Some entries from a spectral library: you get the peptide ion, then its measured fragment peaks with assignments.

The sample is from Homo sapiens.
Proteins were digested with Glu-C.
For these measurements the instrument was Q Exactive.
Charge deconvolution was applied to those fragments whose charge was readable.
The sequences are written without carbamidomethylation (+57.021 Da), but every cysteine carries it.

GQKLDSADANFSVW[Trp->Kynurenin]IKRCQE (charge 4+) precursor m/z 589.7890
169.061/11 [b_2-NH3], 174.055/6
186.087/18 [b_2], 187.071/9 [int AD]
187.107/7 [int SV], 201.123/5
223.108/11, 234.123/9 [int NF-CO]
240.134/6, 262.118/9 [int NF]
290.150/5 [int VW[Trp->Kynurenin]], 297.156/6 [b_3-NH3]
301.113/5 [int DAN], 313.183/6
331.140/7, 377.181/5 [int SVW[Trp->Kynurenin]]
409.255/5 [b_4-H2O], 427.266/7 [b_4]
445.200/5 [int RCQ], 457.198/5
515.279/5, 542.293/13 [b_5]
592.251/30 [y_4], 611.313/7 [b_6-H2O]
612.298/10 [b_6-NH3], 629.325/13 [b_6]
630.310/20, 637.329/6
655.341/9, 672.366/9 [a_7]
683.340/8 [b_7-NH3], 683.831/4
700.359/7 [b_7], 701.348/6
703.325/8 [y_5-NH3], 704.363/5
720.345/49 [y_5], 815.387/29 [b_8]
833.430/34 [y_6], 886.427/6 [b_9]
988.463/5, 1000.469/5 [b_10]
1006.476/32 [y_7-NH3], 1023.503/60 [y_7]
1122.572/46 [y_8], 1209.603/100 [y_9]
1224.731/7, 1242.740/21
1296.788/8, 1338.658/9 [y_10-H2O]
1339.796/9, 1356.670/75 [y_10]
1410.866/5, 1436.663/5
1453.689/28 [y_11-NH3], 1470.714/63 [y_11]
1481.682/9, 1524.727/18 [y_12-NH3]
1541.750/34 [y_12], 1555.709/5
1621.739/6, 1639.753/26 [y_13-NH3]
1656.778/41 [y_13], 1768.704/5
How sure: good

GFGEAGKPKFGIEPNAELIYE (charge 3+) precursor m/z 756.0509
173.128/6, 177.102/16 [a_2]
187.071/8, 198.087/5
201.123/16, 205.097/9 [b_2]
212.103/12, 230.150/9
249.159/9, 257.160/6 [int AGK]
258.108/13 [int GEA], 259.092/6
262.118/9 [b_3], 283.140/10 [int PNA]
295.127/5, 311.123/94 [y_2]
311.168/7, 314.206/6
315.130/5 [int NAE], 328.113/8
345.140/28, 356.108/6
356.145/6, 373.134/17
383.229/7, 391.160/7 [b_4]
400.255/5, 412.182/16 [int EPNA]
441.197/9, 458.224/100
462.198/7 [b_5], 511.287/24
525.267/10 [int PNAEL], 640.330/6
641.315/22, 647.315/15 [b_7]
658.340/79, 672.371/9 [int PKFGIE]
888.431/9, 954.504/7
1083.547/11, 1189.636/8 [b_12]
1196.633/12, 1309.712/6
1317.677/8, 1318.678/23 [b_13]
1381.743/8, 1431.759/5
1452.777/6, 1511.640/17
1525.770/8, 1529.775/17 [b_15]
1572.815/6 [a_16], 1575.794/9
1589.808/8, 1600.810/19 [b_16]
1639.801/7, 1653.806/12
1701.861/7 [a_17], 1729.852/82 [b_17]
1814.944/13 [a_18], 1824.924/8 [b_18-H2O]
1842.940/55 [b_18], 1956.024/8 [b_19]
How sure: firm

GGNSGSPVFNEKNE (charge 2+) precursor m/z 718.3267
103.022/5, 115.022/3
115.051/3 [b_2], 129.103/10
134.994/4, 148.061/4 [y_1]
157.061/3, 160.043/15
169.134/4, 176.020/5
178.054/100, 197.129/3
202.083/5, 210.026/73
212.103/4, 229.094/9 [b_3]
231.098/25, 240.135/3
245.078/4 [y_2-NH3], 262.057/19
262.104/8 [y_2], 271.104/10
296.045/4, 299.099/3 [b_4-NH3]
309.118/3, 312.040/4
316.126/8 [b_4], 326.146/10
328.127/4, 356.121/5 [b_5-NH3]
372.188/4 [y_3-H2O], 380.120/4
390.199/12 [y_3], 391.161/4 [int FNE]
397.148/5, 407.131/5
425.142/14, 442.169/10 [b_6-H2O]
443.152/12 [b_6-NH3], 455.080/4
460.179/5 [b_6], 473.093/5
519.243/6 [y_4], 556.238/3
587.282/7 [int PVFNE], 616.262/4 [y_5-NH3]
621.265/3, 633.287/17 [y_5]
639.272/4 [b_8-NH3], 652.270/5
700.122/5, 715.380/9 [int PVFNEK]
763.327/5 [y_6-NH3], 780.354/22 [y_6]
829.418/5, 882.362/4
956.409/5, 959.450/9 [y_8-NH3]
976.476/61 [y_8], 1063.508/8 [y_9]
1103.502/5 [y_10-NH3], 1120.529/12 [y_10]
1207.555/4 [y_11], 1400.610/4
How sure: firm

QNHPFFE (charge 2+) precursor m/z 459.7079
70.066/9 [immonium P], 72.081/1
84.045/19 [immonium E-H2O], 84.081/1
86.097/5, 101.071/4 [a_1]
102.055/17 [immonium E], 110.072/15 [immonium H]
112.087/1, 120.081/100 [immonium F]
129.102/2, 130.050/18 [y_1-H2O]
136.076/1, 148.060/46 [y_1]
156.077/2, 217.133/8 [int PF-CO]
225.098/4 [b_2-H2O], 226.082/1 [b_2-NH3]
235.119/6 [int HP], 245.128/7 [int PF]
252.109/2 [int NH], 267.149/2
277.118/2 [y_2-H2O], 289.645/17
295.128/15 [y_2], 318.119/2
335.146/5, 344.146/2
345.130/4, 346.114/2
362.157/11 [b_3-H2O], 363.140/23 [b_3-NH3]
364.176/3, 377.155/3
380.167/9 [b_3], 382.187/3 [int HPF]
392.196/1 [int PFF], 443.167/1
477.221/1 [b_4], 539.251/2 [y_4]
562.240/6, 578.284/1
579.267/28, 596.293/10 [a_5]
606.278/7 [b_5-H2O], 607.262/14 [b_5-NH3]
624.289/4 [b_5], 681.313/1
726.336/3, 743.361/2
754.329/2 [b_6-NH3], 918.638/2
How sure: firm